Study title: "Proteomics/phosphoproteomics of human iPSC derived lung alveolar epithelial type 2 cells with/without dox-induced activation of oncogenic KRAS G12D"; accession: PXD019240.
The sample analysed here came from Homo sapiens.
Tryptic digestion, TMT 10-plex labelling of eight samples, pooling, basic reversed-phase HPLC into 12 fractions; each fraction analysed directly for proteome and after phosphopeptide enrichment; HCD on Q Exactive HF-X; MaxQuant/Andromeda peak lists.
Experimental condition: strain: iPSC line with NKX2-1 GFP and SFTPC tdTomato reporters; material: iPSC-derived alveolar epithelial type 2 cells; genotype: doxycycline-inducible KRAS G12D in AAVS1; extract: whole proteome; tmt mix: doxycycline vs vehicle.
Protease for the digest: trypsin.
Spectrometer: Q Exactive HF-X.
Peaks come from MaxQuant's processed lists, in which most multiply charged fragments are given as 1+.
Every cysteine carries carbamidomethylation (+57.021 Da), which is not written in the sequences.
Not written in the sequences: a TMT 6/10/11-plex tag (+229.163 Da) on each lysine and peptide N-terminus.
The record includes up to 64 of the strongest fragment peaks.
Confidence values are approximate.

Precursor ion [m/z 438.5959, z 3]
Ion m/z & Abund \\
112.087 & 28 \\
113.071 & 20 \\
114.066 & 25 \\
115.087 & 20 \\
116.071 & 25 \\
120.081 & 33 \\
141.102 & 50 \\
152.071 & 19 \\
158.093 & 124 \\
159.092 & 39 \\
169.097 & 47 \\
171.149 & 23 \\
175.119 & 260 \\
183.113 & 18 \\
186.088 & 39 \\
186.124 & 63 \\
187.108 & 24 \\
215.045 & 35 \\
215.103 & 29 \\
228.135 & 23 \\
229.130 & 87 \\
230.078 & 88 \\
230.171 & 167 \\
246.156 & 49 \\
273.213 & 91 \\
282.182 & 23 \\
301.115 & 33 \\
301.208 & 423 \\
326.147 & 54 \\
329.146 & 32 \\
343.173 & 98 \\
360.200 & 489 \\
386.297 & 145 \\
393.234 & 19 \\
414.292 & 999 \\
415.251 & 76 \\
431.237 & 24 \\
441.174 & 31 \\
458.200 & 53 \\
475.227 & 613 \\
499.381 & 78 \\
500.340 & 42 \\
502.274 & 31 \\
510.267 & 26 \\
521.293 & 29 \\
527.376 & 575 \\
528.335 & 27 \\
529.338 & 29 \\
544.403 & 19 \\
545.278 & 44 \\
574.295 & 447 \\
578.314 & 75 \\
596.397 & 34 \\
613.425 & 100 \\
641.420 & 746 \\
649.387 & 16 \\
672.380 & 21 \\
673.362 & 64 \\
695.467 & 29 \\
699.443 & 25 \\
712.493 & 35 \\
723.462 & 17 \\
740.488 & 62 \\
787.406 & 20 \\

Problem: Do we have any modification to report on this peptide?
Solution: No, none to report.

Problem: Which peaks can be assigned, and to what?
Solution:
112.087 imm(R-NH3)
158.093 y1-NH3
175.119 y1
186.088 internal NA
187.108 internal VD-CO
215.103 internal VD
228.135 internal LN
229.130 y2-NH3
230.078 internal DN
230.171 tag ion
246.156 y2
273.213 a1
301.115 internal DNA
301.208 b1
329.146 internal VDN
343.173 y3-NH3
360.200 y3
386.297 a2
414.292 b2
458.200 y4-NH3
475.227 y4
499.381 a3
527.376 b3
574.295 y5
613.425 a4
641.420 b4
673.362 y6
712.493 a5
723.462 b5-NH3
740.488 b5
787.406 y7

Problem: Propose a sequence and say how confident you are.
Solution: ALLNVVDNAR
Match confidence: 99%
Close rivals: none close

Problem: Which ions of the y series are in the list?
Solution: y1, y2, y3, y4, y5, y6 and y7.

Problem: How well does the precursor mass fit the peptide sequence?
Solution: Calculated m/z: 438.5961; error: -0.5 ppm.